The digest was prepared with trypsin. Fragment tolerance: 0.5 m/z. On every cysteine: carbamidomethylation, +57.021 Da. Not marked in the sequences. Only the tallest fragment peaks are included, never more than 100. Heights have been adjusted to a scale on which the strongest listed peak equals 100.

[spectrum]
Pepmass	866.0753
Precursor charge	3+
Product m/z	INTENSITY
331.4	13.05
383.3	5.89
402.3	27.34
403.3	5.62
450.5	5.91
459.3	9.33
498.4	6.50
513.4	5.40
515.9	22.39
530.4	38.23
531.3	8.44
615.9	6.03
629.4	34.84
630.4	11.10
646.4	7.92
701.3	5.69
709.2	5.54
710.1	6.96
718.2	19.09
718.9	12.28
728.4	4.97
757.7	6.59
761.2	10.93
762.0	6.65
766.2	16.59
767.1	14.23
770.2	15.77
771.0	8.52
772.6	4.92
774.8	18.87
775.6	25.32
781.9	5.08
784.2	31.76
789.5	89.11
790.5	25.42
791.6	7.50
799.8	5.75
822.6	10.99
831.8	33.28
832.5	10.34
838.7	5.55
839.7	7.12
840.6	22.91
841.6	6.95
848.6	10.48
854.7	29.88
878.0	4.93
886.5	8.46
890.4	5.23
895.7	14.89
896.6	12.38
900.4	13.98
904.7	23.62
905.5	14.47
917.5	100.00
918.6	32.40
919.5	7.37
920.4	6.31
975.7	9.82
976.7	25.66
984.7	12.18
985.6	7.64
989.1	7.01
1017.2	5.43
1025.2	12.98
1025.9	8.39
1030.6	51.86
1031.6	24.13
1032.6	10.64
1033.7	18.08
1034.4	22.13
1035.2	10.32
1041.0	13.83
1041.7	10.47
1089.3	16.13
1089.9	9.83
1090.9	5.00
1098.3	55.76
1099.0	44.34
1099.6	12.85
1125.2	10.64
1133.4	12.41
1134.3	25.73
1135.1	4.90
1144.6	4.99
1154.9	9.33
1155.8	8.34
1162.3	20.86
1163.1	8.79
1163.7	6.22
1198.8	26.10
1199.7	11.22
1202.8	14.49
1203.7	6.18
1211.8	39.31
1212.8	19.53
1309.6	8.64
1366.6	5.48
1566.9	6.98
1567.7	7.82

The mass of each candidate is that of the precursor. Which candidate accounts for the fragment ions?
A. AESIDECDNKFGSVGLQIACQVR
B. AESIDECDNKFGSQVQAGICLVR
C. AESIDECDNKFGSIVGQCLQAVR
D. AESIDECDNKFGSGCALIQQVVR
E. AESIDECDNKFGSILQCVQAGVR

Result: E, AESIDECDNKFGSILQCVQAGVR. Totals of matched b and y ions: 18 for A, 21 for B, 20 for C, 19 for D and 32 for E.

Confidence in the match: high
Peak identities: y3 (331.4), b4-H2O (383.3), y4 (402.3), y4 13C (403.3), y8 2+ (459.3), y5-NH3 (513.4), y9 2+ or y14-H2O 3+ (515.9), y5 (530.4), y5 13C (531.3), y11 2+ (615.9), y6 (629.4), y6 13C (630.4), b11-H2O 2+ (646.4), y13 2+ (718.2), y14 2+ (781.9), b14 2+ (784.2), y7 (789.5), y7 13C (790.5), b15 2+ (840.6), y8-NH3 (900.4), b16 2+ (904.7), y8 (917.5), y8 13C (918.6), b8 (920.4), b17-H2O 2+ (975.7), y17 2+ (976.7), b17 2+ (984.7), b18-H2O 2+ (1025.2), y9 (1030.6), y9 13C (1031.6), b9 (1034.4), y18 2+ (1041.0), y19 2+ (1099.0), b21 2+ (1162.3), y21 2+ (1198.8), b22-H2O 2+ (1202.8), b22 2+ (1211.8), b11 (1309.6), b12 (1366.6), b14 (1566.9), b14 13C (1567.7)